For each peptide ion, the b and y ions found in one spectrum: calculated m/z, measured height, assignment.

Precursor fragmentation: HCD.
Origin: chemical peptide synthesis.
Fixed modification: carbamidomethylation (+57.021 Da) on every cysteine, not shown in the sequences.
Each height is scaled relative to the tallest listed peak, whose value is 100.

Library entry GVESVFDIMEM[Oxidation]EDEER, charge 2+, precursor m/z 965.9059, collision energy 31
157.097=58.8 b2+
175.119=23.8 y1+
286.140=27.8 b3+
304.162=30.3 y2+
373.172=37.6 b4+
433.204=37.6 y3+
472.240=12.8 b5+
548.231=18.4 y4+
599.242=2.3 y9++
619.309=5.7 b6+
677.274=20.5 y5+
734.336=7.6 b7+
824.309=29.7 y6+
847.420=2.7 b8+
953.352=55.9 y7+
1084.392=100.0 y8+
1197.476=37.8 y9+
1312.503=52.7 y10+
1459.572=74.5 y11+
1558.640=5.0 y12+
1645.672=4.4 y13+

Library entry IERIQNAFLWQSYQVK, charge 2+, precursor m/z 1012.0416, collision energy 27
147.113=32.6 y1+
246.181=41.7 y2+
374.240=32.0 y3+
399.235=11.1 b3+
486.767=5.5 b8++
512.319=6.3 b4+
537.303=27.6 y4+
624.335=46.9 y5+
636.348=13.4 b10++
640.378=18.0 b5+
700.378=9.7 b11++
743.894=20.7 b12++
752.394=30.3 y6+
754.421=18.4 b6+
825.458=26.3 b7+
889.455=17.6 b14++
890.978=30.2 y14++
938.473=47.6 y7+
938.989=25.5 b15++
955.500=8.1 y15++
972.526=53.2 b8+
1051.557=21.3 y8+
1085.610=100.0 b9+
1198.625=13.6 y9+
1269.663=6.3 y10+
1271.690=64.7 b10+
1383.706=11.1 y11+
1399.748=44.4 b11+
1486.780=27.1 b12+
1624.848=3.9 y13+
1649.844=27.1 b13+
1777.902=21.6 b14+
1876.970=13.1 b15+

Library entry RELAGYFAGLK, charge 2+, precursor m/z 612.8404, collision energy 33
147.113=88.9 y1+
260.197=28.3 y2+
286.151=4.8 b2+
317.218=42.7 y3+
345.682=4.5 b6++
388.255=24.4 y4+
399.235=2.8 b3+
419.216=16.8 b7++
454.735=15.3 b8++
470.269=5.7 y9++
470.272=5.7 b4+
483.246=6.2 b9++
527.294=10.7 b5+
535.324=8.6 y5+
539.788=1.0 b10++
690.357=48.3 b6+
698.387=1.9 y6+
755.409=3.1 y7+
826.446=4.1 y8+
837.425=37.8 b7+
908.462=24.6 b8+
939.530=3.8 y9+
965.484=100.0 b9+
1068.572=3.8 y10+
1078.568=35.8 b10+

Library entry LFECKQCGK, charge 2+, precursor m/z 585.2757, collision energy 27
147.113=7.2 y1+
204.134=8.7 y2+
261.160=39.9 b2+
364.165=13.2 y3+
390.202=10.3 b3+
390.678=11.3 y6++
455.199=44.9 y7++
492.223=14.5 y4+
528.734=100.0 y8++
550.233=3.8 b4+
620.318=15.9 y5+
678.328=2.7 b5+
780.349=43.9 y6+
806.387=6.1 b6+
909.392=79.8 y7+
966.417=4.8 b7+
1023.439=4.3 b8+
1056.460=11.7 y8+

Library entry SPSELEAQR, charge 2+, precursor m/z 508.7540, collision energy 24
175.119=12.4 y1+
185.092=60.6 b2+
272.124=22.0 b3+
303.178=6.4 y2+
308.674=4.1 y5++
374.215=25.3 y3+
401.167=25.8 b4+
416.712=15.5 y7++
465.238=90.2 y8++
503.257=44.8 y4+
514.251=12.9 b5+
616.341=54.8 y5+
643.293=4.2 b6+
745.384=26.1 y6+
832.416=100.0 y7+
842.389=3.9 b8+
929.469=2.5 y8+

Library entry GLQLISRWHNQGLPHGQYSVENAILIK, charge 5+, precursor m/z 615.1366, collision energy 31
147.113=86.6 y1+
171.113=52.6 b2+
187.144=8.7 y3++
243.686=5.6 y4++
260.197=62.6 y2+
299.171=72.7 b3+
373.281=100.0 y3+
412.255=36.3 b4+
486.365=58.6 y4+
525.340=7.8 b5+
534.295=4.9 b14+++
546.309=17.5 b9++
557.402=37.4 y5+
561.314=5.7 y15+++
579.981=10.8 b15+++
580.321=17.9 y16+++
598.989=11.8 b16+++
603.331=19.7 b10++
641.675=85.2 b17+++
667.360=23.3 b11++
667.869=9.7 y12++
671.445=56.1 y6+
695.871=13.7 b12++
696.029=52.1 b18+++
725.040=49.7 b19+++
752.413=62.3 b13++
758.063=10.9 b20+++
800.488=32.7 y7+
800.939=8.0 b14++
801.077=20.4 b21+++
839.091=10.5 b22+++
869.468=11.6 b15++
1043.540=11.5 b18++
1201.112=6.7 b21++

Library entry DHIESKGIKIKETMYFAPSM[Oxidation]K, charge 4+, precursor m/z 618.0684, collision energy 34
147.113=31.3 y1+
239.620=13.5 y4++
253.093=100.0 b2+
294.148=9.2 y2+
366.177=33.9 b3+
381.180=11.3 y3+
440.730=2.8 b8++
478.233=66.3 y4+
495.220=12.5 b4+
537.624=5.9 b14+++
549.270=31.2 y5+
561.319=6.0 b10++
591.978=5.5 b15+++
641.001=3.3 b16+++
689.888=3.4 b12++
696.339=21.4 y6+
710.347=4.7 b6+
740.412=6.2 b13++
795.407=10.4 y13++
805.932=5.3 b14++
859.402=7.7 y7+
880.452=4.1 b8+
880.460=4.1 y15++
887.464=6.5 b15++

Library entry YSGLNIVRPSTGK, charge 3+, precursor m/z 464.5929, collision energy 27
147.113=53.5 y1+
204.134=4.0 y2+
251.103=20.5 b2+
452.256=23.1 b8++
486.285=13.6 y9++
489.267=8.3 y5+
571.338=80.4 y11++
594.822=19.4 b11++
614.854=100.0 y12++
645.368=8.2 y6+
648.335=8.8 b6+
744.436=20.6 y7+

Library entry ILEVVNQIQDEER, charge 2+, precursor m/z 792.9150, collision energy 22
175.119=7.6 y1+
227.175=36.6 b2+
304.162=8.6 y2+
356.218=54.5 b3+
433.204=9.0 y3+
455.286=49.6 b4+
516.241=3.1 y8++
548.231=29.2 y4+
554.355=37.6 b5+
565.775=4.6 y9++
615.310=7.7 y10++
668.398=9.8 b6+
676.290=49.5 y5+
679.831=31.8 y11++
736.373=9.6 y12++
789.374=43.6 y6+
796.456=18.6 b7+
909.540=15.7 b8+
917.432=24.2 y7+
1031.475=100.0 y8+
1037.599=7.6 b9+
1130.544=59.7 y9+
1152.626=2.5 b10+
1229.612=27.1 y10+
1281.668=2.3 b11+
1358.655=22.9 y11+
1410.711=1.9 b12+
1471.739=0.7 y12+

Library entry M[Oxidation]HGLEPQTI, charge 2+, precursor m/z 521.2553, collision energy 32
132.102=20.6 y1+
233.150=42.6 y2+
285.102=24.1 b2+
292.628=2.6 b5++
341.155=2.9 b6++
342.123=8.9 b3+
405.184=3.1 b7++
455.207=22.0 b4+
455.708=6.2 b8++
458.261=5.8 y4+
584.250=100.0 b5+
681.302=6.0 b6+
809.361=22.7 b7+
910.409=3.6 b8+

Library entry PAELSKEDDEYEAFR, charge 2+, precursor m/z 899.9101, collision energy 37
169.097=52.1 b2+
175.119=16.9 y1+
298.140=100.0 b3+
322.187=5.9 y2+
393.224=26.1 y3+
411.224=17.4 b4+
498.256=5.8 b5+
522.267=6.7 y4+
626.351=3.1 b6+
651.286=7.0 y10++
685.330=21.1 y5+
694.802=7.9 y11++
751.344=3.5 y12++
755.393=0.8 b7+
814.373=37.5 y6+
815.865=3.7 y13++
851.384=5.7 y14++
870.420=2.4 b8+
929.400=32.1 y7+
985.447=2.0 b9+
1044.427=37.9 y8+
1114.490=0.6 b10+
1173.469=51.6 y9+
1301.564=27.6 y10+
1388.596=41.3 y11+
1501.681=11.0 y12+
1630.723=1.7 y13+
1701.760=0.9 y14+

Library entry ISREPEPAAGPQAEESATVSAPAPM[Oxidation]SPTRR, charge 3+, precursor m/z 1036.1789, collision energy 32
175.119=37.5 y1+
201.123=6.9 b2+
265.164=17.5 y4++
308.680=11.7 y5++
331.220=3.9 y2+
357.224=34.6 b3+
430.724=12.3 y7++
486.267=63.2 b4+
504.759=6.3 b10++
514.769=23.0 y9++
529.320=8.2 y4+
550.287=6.0 y10++
593.803=4.1 y11++
616.353=4.2 y5+
617.315=6.2 b12++
643.338=5.3 y12++
652.833=15.5 b13++
693.862=5.7 y13++
712.362=100.0 b6+
717.355=15.9 b14++
729.380=5.4 y14++
772.896=28.7 y15++
781.876=8.0 b15++
825.392=7.2 b16++
837.417=28.0 y16++
860.910=6.8 b17++
880.452=20.0 b8+
911.434=13.8 b18++
937.457=4.2 y18++
951.489=42.2 b9+
960.969=6.2 b19++
1004.485=6.7 b20++
1008.511=29.9 b10+
1028.531=13.0 y9+
1040.003=7.4 b21++
1050.013=6.2 y20++
1078.524=10.3 y21++
1105.564=19.6 b11+
1114.042=6.3 y22++
1149.561=6.8 y23++
1186.600=7.1 y11+
1198.087=59.8 y24++
1233.622=11.8 b12+
1262.608=4.8 y25++
1304.659=8.4 b13+
1311.135=42.8 y26++
1375.656=12.8 y27++
1433.702=19.8 b14+
1466.709=10.4 b29++
1562.745=16.4 b15+
1720.814=4.4 b17+

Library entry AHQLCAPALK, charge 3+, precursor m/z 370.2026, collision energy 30
147.113=27.2 y1+
209.103=45.8 b2+
214.647=35.7 y4++
225.627=1.1 b4++
250.166=0.8 y5++
260.197=42.9 y2+
305.642=1.4 b5++
331.234=28.5 y3+
337.162=83.9 b3+
428.287=100.0 y4+
450.246=41.8 b4+
499.324=20.8 y5+
610.277=14.7 b5+
659.354=4.4 y6+
681.314=3.2 b6+

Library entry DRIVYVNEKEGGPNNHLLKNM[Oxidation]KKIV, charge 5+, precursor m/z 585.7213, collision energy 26
118.086=65.4 y1+
231.170=27.3 y2+
374.723=20.0 y6++
413.925=30.0 y10+++
451.939=22.4 y11+++
484.288=65.0 b4+
495.312=40.3 y8++
522.305=75.0 y13+++
551.854=100.0 y9++
559.304=43.1 b9++
560.319=53.3 y15+++
603.333=50.3 y16+++
608.299=51.0 b16+++
620.384=37.5 y10++
646.031=62.7 y17+++
647.351=96.1 b5+
683.689=18.8 b18+++
689.046=37.8 y18+++
727.060=48.5 y19+++
746.420=75.1 b6+
786.394=35.0 b14++
843.416=23.2 b15++
860.462=34.6 b7+
989.505=30.3 b8+